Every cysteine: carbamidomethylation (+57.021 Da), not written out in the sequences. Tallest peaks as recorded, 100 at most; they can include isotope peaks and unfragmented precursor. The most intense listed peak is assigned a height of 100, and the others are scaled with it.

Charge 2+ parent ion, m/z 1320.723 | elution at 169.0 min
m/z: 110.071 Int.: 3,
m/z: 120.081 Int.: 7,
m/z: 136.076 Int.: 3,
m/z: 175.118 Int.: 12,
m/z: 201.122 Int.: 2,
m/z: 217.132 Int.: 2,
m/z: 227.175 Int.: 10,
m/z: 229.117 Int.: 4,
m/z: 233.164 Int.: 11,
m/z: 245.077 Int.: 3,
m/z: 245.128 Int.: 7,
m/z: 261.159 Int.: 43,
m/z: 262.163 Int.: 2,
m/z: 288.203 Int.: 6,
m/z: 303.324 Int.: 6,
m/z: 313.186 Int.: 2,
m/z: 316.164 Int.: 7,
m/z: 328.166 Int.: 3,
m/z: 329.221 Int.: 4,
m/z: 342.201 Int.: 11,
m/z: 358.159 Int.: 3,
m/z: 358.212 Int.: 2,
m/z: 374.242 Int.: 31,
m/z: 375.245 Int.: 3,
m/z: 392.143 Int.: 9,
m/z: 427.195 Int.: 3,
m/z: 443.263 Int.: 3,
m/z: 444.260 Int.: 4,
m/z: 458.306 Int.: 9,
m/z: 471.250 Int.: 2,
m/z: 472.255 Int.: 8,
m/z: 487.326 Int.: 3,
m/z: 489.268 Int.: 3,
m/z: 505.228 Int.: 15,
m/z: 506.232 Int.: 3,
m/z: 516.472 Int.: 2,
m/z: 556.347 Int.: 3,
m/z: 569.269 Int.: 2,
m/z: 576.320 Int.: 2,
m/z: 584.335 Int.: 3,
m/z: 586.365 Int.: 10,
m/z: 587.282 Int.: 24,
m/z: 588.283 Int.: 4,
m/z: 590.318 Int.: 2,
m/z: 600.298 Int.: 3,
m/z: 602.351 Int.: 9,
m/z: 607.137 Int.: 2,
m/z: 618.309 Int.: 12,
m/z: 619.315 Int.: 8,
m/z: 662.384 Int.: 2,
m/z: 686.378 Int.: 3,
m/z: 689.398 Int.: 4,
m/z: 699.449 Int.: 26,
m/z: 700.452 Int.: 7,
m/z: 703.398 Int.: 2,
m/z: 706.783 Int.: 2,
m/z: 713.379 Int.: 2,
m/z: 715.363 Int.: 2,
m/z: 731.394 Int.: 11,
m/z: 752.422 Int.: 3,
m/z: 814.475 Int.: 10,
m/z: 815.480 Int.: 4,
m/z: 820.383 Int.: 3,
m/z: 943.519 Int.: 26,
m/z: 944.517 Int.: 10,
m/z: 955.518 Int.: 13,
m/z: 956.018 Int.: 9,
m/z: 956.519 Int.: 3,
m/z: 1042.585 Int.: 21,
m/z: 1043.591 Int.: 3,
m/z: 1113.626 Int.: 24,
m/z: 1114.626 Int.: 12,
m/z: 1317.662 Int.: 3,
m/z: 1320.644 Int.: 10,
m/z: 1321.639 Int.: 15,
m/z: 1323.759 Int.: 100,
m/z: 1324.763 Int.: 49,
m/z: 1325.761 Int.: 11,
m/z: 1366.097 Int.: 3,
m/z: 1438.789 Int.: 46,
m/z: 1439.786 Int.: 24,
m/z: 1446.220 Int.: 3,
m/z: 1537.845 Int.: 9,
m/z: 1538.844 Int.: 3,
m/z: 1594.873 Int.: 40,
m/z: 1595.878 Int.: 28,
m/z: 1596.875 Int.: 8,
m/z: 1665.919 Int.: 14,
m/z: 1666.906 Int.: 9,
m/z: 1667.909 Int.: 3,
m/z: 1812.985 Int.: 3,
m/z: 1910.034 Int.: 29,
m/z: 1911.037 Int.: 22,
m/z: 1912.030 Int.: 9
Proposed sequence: FLLLDEPFAGVDPIAVEDIQGIIR (confidence 99%)
PTMs: none; Chemical formula: C123H194N28O36; Monoisotopic mass: 2639.4211 Da; Share of listed intensity explained: 83%; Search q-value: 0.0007; Precursor neutral mass: 2639.431 Da
Fragment annotation: 120.081 Imm-F; 175.118 y1; 201.122 int(LD-CO); 217.132 int(PF-CO); 227.175 int(LL); 229.117 int(LD); 233.164 a2; 245.077 int(DE); 245.128 int(PF); 261.159 b2; 262.163 b2 iso1; 288.203 y2; 316.164 int(PFA); 342.201 int(LLD); 358.159 int(LDE); 374.242 b3; 375.245 b3 iso1; 458.306 y4; 472.255 int(PFAGV); 487.326 b4; 586.365 y5; 587.282 int(PFAGVD); 588.283 int(PFAGVD) iso1; 602.351 b5; 662.384 y12++; 699.449 y6; 700.452 y6 iso1; 703.398 a6; 713.379 b6-H2O; 731.394 b6; 814.475 y7; 815.480 y7 iso1; 943.519 y8; 944.517 y8 iso1; 955.518 y18++; 956.018 y18++ iso1; 956.519 y18++ iso2; 1042.585 y9; 1043.591 y9 iso1; 1113.626 y10; 1114.626 y10 iso1; 1317.662 b12; 1323.759 y12; 1324.763 y12 iso1; 1325.761 y12 iso2; 1438.789 y13; 1439.786 y13 iso1; 1537.845 y14; 1538.844 y14 iso1; 1594.873 y15; 1595.878 y15 iso1; 1596.875 y15 iso2; 1665.919 y16; 1812.985 y17; 1910.034 y18; 1911.037 y18 iso1; 1912.030 y18 iso2

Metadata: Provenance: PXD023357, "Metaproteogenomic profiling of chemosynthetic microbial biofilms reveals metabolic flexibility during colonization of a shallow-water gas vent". Recorded for this sample: organism: microbial mat metagenome (Epsilon- and Gammaproteobacteria); material: filamentous microbial biofilm; setting: shallow-water marine gas vent, about 3 m depth; extract: total protein, Laemmli buffer and urea, in-gel trypsin digest; method: label-free nanoLC-MS/MS, C18, Q Exactive HF, data-dependent acquisition. Digestion of the proteins employed trypsin.